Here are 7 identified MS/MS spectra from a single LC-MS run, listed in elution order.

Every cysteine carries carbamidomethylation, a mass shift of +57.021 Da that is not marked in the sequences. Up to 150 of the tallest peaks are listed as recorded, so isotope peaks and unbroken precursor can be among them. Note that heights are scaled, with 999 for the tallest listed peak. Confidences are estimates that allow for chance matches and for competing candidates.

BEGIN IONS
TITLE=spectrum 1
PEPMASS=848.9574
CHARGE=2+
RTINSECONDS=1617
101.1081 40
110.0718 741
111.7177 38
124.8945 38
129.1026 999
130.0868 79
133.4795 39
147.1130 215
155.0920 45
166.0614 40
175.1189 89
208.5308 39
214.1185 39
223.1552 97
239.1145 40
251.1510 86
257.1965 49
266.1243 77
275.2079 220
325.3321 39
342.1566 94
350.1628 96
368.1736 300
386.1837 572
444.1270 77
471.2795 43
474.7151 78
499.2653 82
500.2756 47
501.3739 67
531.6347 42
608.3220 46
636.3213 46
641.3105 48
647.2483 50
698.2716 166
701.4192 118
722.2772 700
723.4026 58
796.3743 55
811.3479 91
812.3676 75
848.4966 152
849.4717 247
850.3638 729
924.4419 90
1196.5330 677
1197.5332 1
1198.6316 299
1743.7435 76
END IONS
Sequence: FTHIHQSTEDLIKK - 0.90
PTMs: none
Molecular formula: C76H121N21O23
Mass error: +3.4 ppm
Bonds covered: 6 of 13
Annotated peaks:
ion	m/z
K immonium	101.11
H immonium	110.07
y1-H2O	129.10
y1-NH3	130.09
y1	147.11
HI-CO internal	223.16
TH internal	239.11
HI internal	251.15
y2-H2O	257.20
HQ internal	266.12
y2	275.21
b3-H2O	368.17
b3	386.18
b4	499.27
y4	501.37
b5	636.32
b10	1196.53
b10 iso1	1197.53
y10	1198.63

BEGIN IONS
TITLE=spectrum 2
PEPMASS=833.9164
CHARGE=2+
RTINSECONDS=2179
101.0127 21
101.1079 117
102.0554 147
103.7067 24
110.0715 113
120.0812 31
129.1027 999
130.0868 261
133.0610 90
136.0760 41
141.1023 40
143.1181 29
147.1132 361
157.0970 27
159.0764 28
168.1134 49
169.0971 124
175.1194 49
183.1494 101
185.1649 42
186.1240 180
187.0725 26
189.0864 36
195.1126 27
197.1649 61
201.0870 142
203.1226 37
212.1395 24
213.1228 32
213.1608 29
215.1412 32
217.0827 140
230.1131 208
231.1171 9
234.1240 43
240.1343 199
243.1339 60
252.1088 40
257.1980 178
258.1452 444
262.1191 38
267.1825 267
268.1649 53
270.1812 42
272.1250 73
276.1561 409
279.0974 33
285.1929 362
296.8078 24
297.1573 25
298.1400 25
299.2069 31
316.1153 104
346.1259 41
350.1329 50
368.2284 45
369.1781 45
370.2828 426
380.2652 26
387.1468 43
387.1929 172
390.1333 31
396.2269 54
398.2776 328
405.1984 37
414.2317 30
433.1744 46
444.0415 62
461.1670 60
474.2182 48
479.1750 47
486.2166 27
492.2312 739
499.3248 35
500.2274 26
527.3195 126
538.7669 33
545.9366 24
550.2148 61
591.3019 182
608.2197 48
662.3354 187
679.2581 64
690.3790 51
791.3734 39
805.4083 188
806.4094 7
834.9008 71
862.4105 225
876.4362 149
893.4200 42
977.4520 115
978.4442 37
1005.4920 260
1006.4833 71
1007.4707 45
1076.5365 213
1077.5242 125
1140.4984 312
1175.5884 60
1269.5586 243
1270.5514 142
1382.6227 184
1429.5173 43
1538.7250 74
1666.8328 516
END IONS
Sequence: KGVIEYDAEAVSEEK - 0.99
PTMs: none
Molecular formula: C72H115N17O28
Mass error: +5.1 ppm
Bonds covered: 14 of 14
Annotated peaks:
ion	m/z
a1	101.11
E immonium	102.06
y1-H2O	129.10
y1-NH3	130.09
Y immonium	136.08
y1	147.11
GV internal	157.10
DA-CO internal	159.08
b2-H2O	168.11
b2-NH3	169.10
VI-CO internal	185.16
b2	186.12
DA internal	187.07
SE-CO internal	189.09
AE internal	201.09
VI internal	213.16
IE-CO internal	215.14
SE internal	217.08
IE internal	243.13
a3	257.20
y2-H2O	258.15
b3-H2O	267.18
b3-NH3	268.16
GVI internal	270.18
AEA internal	272.13
y2	276.16
YD internal	279.10
b3	285.19
DAE internal	316.12
SEE internal	346.13
YDA internal	350.13
a4	370.28
b4-H2O	380.27
y3-H2O	387.19
b4	398.28
y3	405.20
y4-H2O	474.22
EYDA internal	479.18
y4	492.23
a5	499.32
b5	527.32
b10^2	538.77
y5	591.30
y6	662.34
b6	690.38
y7	791.37
b7	805.41
b7 iso1	806.41
y8	862.41
b8	876.44
y9	977.45
b9	1005.49
b10	1076.54
y10	1140.50
b11	1175.59
y11	1269.56
y11 iso1	1270.55
y12	1382.62
y14	1538.73

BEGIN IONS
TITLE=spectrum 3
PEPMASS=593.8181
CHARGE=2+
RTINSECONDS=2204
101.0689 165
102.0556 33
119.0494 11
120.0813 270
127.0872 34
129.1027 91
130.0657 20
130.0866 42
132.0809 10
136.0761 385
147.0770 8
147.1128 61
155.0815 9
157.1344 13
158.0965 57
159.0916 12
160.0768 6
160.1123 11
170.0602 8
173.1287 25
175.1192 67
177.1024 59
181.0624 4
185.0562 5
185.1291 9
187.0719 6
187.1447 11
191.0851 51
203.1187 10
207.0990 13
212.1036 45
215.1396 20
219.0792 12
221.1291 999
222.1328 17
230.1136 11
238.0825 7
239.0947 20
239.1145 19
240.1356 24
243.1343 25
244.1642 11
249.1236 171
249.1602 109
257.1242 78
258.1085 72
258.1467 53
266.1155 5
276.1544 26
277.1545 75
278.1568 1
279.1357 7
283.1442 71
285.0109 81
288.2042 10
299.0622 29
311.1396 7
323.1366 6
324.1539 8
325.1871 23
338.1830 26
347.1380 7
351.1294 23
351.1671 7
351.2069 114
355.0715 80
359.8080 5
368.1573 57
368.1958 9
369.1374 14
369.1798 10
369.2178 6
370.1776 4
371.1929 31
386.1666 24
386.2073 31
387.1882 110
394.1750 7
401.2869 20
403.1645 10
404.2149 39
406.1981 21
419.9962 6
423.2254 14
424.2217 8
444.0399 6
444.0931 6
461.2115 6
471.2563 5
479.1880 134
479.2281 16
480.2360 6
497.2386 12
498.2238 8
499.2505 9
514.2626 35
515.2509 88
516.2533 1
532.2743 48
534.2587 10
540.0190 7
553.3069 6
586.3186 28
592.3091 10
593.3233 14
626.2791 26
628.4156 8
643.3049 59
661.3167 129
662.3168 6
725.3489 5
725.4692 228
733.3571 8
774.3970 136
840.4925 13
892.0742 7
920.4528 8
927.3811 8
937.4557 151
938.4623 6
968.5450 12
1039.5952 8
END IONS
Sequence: M[Oxidation]AQDPNIIIR - 0.90
PTMs: oxidation on M1
Molecular formula: C50H87N15O16S
Mass error: +3.4 ppm
Bonds covered: 8 of 9
Annotated peaks:
ion	m/z
b2-CH4SO	155.08
y1	175.12
a2	191.09
b2	219.08
y2	288.20
b3	347.14
y3	401.29
y5	628.42
y6	725.47
y7	840.49
y8	968.55
y9	1039.60
Apparently also in the isolation window: TFYLEQQEK, charge 2, m/z 593.30; its peaks: y1 147.11, b2 249.12, y2 276.15, y3 404.21, y4 532.27, y5 661.32, y6 774.40, y7 937.46

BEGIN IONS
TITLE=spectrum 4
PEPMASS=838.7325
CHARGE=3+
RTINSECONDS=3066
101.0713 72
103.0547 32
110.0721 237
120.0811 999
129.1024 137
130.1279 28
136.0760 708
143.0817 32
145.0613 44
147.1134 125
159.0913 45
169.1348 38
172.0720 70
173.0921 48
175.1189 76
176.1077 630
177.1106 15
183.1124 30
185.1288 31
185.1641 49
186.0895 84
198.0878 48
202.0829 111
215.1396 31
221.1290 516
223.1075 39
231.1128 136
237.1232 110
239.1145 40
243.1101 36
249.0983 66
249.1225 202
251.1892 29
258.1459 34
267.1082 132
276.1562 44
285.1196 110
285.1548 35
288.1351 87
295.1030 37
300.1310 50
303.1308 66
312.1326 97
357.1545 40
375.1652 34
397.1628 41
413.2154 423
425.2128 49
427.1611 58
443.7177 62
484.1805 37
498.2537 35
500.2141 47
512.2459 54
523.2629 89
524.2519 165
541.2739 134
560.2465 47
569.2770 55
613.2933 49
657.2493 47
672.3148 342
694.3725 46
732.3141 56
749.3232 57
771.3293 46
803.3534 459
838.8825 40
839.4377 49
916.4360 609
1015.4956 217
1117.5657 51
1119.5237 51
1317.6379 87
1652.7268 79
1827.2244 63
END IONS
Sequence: FTGSGGANGIATYSNTVIMMQHEK - 0.90
PTMs: none
Molecular formula: C107H168N30O36S2
Mass error: +3.1 ppm
Bonds covered: 10 of 23
Annotated peaks:
ion	m/z
Q immonium	101.07
H immonium	110.07
F immonium	120.08
y1-H2O	129.10
Y immonium	136.08
GS internal	145.06
y1	147.11
NG internal	172.07
AT internal	173.09
IA internal	185.13
AN internal	186.09
SN internal	202.08
a2	221.13
b2-H2O	231.11
HE-CO internal	239.11
GAN internal	243.11
HE-H2O internal	249.10
b2	249.12
y2-H2O	258.15
HE internal	267.11
y2	276.16
SNT-H2O internal	285.12
NGI internal	285.15
b3-H2O	288.14
GGAN internal	300.13
SNT internal	303.13
b4-H2O	375.17
MQH internal	397.16
y3	413.22
y4-H2O	523.26
y4-NH3	524.25
y4	541.27
b7-H2O	560.25
y5	672.31
b9	749.32
y6	803.35
y7	916.44
y11	1317.64

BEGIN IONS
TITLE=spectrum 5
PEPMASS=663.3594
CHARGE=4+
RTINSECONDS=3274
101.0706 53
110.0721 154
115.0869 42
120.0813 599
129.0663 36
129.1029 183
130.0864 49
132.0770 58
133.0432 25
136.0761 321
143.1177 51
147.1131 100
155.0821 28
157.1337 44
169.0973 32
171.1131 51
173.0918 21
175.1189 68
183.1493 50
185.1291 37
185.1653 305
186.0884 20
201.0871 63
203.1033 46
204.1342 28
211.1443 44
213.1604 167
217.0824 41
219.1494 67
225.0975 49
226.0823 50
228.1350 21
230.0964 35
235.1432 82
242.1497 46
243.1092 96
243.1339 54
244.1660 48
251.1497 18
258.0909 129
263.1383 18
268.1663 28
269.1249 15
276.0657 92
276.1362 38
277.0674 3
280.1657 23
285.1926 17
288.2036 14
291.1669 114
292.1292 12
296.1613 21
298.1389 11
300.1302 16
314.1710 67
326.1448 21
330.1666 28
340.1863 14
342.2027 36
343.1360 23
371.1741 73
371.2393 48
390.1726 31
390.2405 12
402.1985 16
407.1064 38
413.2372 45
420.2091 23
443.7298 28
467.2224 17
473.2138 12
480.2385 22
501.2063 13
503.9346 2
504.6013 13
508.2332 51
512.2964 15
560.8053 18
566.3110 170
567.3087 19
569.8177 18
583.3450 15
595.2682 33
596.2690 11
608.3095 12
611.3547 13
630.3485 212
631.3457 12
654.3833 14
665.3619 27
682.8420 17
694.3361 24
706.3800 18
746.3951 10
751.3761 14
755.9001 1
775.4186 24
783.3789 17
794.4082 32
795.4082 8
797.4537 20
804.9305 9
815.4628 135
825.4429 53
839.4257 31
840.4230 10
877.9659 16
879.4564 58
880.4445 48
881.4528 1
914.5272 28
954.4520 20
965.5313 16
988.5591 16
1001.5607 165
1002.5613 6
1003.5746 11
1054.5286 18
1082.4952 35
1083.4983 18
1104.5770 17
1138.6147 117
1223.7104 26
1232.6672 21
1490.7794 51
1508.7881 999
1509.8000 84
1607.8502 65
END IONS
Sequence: VLEALGANGAFVPCLHSVGKPLESGK - 0.99
PTMs: only the fixed ones
Molecular formula: C118H192N32O35S
Mass error: +5.1 ppm
Bonds covered: 19 of 25
Annotated peaks:
ion	m/z
GA-CO internal	101.07
H immonium	110.07
F immonium	120.08
GA internal	129.07
y1-H2O	129.10
y1-NH3	130.09
C(cam) immonium	133.04
LG-CO internal	143.12
y1	147.11
AL-CO internal	157.13
LG internal	171.11
EA-CO internal	173.09
PL-CO internal	183.15
AL internal	185.13
a2	185.17
AN internal	186.09
EA internal	201.09
y2	204.13
PL internal	211.14
b2	213.16
ES internal	217.08
HS internal	225.10
PC-CO internal	230.10
ALG internal	242.15
GAN internal	243.11
LE internal	243.13
LH internal	251.15
PC internal	258.09
GAF internal	276.14
VGK internal	285.19
y3	291.17
LEA-H2O internal	296.16
GANG internal	300.13
LEA internal	314.17
LES internal	330.17
PLE internal	340.19
b3	342.20
PCL internal	371.17
y4-H2O	402.20
b4	413.24
y4	420.21
PCLH internal	508.23
y11-H2O^2	560.81
y11^2	569.82
b6	583.35
PCLHS internal	595.27
PCLHS internal iso1	596.27
y6	630.35
b7	654.38
PCLHSV internal	694.34
y13^2	706.38
y14-NH3^2	746.40
y8-H2O	797.45
y8	815.46
b9	825.44
y16^2	877.97
b10-NH3	879.46
y9	914.53
y10	1001.56
y10 iso1	1002.56
y21-NH3^2	1054.53
y11	1138.61
y14-H2O	1490.78
y14	1508.79
y14 iso1	1509.80
y15	1607.85

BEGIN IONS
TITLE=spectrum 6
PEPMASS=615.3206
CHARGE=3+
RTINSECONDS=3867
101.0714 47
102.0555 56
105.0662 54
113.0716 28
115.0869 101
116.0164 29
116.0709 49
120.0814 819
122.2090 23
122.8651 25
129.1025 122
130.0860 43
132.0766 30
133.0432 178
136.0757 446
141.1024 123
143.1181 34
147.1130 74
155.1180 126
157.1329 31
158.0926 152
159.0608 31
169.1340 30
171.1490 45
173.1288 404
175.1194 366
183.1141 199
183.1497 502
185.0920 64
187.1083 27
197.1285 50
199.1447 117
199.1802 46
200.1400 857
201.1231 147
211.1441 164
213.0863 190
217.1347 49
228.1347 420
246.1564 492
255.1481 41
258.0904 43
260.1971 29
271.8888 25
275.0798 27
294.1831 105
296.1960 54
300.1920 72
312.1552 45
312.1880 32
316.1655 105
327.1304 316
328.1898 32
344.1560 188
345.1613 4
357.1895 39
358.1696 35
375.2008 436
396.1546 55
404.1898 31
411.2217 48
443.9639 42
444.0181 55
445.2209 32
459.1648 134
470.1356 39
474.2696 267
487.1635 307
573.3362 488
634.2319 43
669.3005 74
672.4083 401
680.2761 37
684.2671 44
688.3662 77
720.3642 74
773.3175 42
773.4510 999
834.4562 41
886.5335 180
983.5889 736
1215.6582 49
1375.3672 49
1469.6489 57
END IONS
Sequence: NLFPDNCPITVVVEAR - 0.99
PTMs: only the fixed ones
Molecular formula: C81H130N22O25S
Mass error: +5.5 ppm
Bonds covered: 10 of 15
Annotated peaks:
ion	m/z
E immonium	102.06
F immonium	120.08
C(cam) immonium	133.04
y1-NH3	158.09
VV-CO internal	171.15
TV-CO internal	173.13
y1	175.12
TV-H2O internal	183.11
PI-CO internal	183.15
PD-CO internal	185.09
VV internal	199.14
a2	200.14
TV internal	201.12
PI internal	211.14
PD internal	213.09
b2	228.13
y2	246.16
CP internal	258.09
NC internal	275.08
TVV internal	300.19
PDN internal	327.13
y6-NH3^2	328.19
b3-H2O	357.19
b3	375.20
y4	474.27
PDNC internal	487.16
y5	573.34
y6	672.41
y7	773.45
y8	886.53
y9	983.59

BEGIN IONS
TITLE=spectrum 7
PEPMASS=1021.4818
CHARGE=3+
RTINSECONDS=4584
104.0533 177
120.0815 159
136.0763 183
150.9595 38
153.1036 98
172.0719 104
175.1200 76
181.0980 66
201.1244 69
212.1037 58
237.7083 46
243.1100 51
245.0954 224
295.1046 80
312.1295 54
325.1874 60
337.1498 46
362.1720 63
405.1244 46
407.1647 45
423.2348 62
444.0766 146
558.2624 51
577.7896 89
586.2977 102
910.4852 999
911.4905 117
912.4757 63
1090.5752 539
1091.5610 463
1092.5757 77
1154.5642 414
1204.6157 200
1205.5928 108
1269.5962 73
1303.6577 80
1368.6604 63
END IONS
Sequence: GNASLVDFVADSDSSMVVNPM[Oxidation]PNLYFTR - 0.90
PTMs: oxidation on M21
Molecular formula: C133H204N34O45S2
Mass error: +2.4 ppm
Bonds covered: 7 of 27
Annotated peaks:
ion	m/z
M immonium	104.05
F immonium	120.08
Y immonium	136.08
b2	172.07
y1	175.12
SL internal	201.12
NP internal	212.10
b3	243.11
PM[Oxidation] internal	245.10
b4-H2O	312.13
PNL internal	325.19
VDF internal	362.17
DSDS internal	405.12
y3	423.23
y9^2	577.79
y4	586.30
y7	910.49
y7 iso1	911.49
y9-CH4SO	1090.58
y9	1154.56
y10-CH4SO	1204.62

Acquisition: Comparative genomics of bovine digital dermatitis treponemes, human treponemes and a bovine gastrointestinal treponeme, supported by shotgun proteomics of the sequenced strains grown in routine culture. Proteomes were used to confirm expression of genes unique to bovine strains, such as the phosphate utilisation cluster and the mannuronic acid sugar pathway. The protease here was trypsin. Measured on Q Exactive.